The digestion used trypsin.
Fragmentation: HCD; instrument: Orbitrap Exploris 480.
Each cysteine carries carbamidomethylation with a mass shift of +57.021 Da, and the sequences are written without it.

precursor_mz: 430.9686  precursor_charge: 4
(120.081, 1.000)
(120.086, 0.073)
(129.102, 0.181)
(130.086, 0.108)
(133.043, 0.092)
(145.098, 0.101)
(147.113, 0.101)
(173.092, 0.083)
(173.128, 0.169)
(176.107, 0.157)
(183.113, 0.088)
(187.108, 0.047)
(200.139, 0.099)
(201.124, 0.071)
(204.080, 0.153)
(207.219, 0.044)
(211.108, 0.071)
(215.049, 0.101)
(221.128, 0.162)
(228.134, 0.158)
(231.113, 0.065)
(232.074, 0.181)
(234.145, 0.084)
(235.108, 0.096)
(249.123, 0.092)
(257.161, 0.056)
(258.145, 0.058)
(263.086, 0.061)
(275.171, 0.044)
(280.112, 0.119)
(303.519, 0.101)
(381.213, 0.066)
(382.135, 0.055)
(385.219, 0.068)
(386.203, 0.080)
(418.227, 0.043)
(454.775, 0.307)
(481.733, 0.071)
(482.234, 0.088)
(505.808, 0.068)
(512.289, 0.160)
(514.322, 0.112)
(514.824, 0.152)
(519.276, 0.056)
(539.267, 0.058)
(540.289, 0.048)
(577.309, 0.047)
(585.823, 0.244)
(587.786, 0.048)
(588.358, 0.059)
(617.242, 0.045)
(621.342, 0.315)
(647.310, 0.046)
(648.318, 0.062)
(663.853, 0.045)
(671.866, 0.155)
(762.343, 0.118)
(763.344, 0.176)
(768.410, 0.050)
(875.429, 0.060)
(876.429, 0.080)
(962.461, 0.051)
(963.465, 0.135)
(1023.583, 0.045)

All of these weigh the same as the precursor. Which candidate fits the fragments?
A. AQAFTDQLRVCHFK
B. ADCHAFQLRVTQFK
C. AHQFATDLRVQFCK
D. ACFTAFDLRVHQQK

ACFTAFDLRVHQQK, labeled D. In terms of matched b and y ions, the counts are 3 for A, 1 for B, 1 for C and 10 for D.

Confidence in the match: 99%
Annotation:
mz,ion
120.08,imm(F)
129.10,y1-H2O
130.09,y1-NH3
133.04,imm(C(cam))
145.10,int. TA-CO
147.11,y1
173.09,int. TA
204.08,a2
221.13,int. FT-CO
231.11,int. FT-H2O
232.07,b2
249.12,int. FT
257.16,y2-H2O
258.15,y2-NH3
275.17,y2
303.52,y7^3+
385.22,y3-H2O
386.20,y3-NH3
454.78,y7^2+
512.29,y8^2+
540.29,y4
577.31,y9-NH3^2+
585.82,y9^2+
621.34,y10^2+
671.87,y11^2+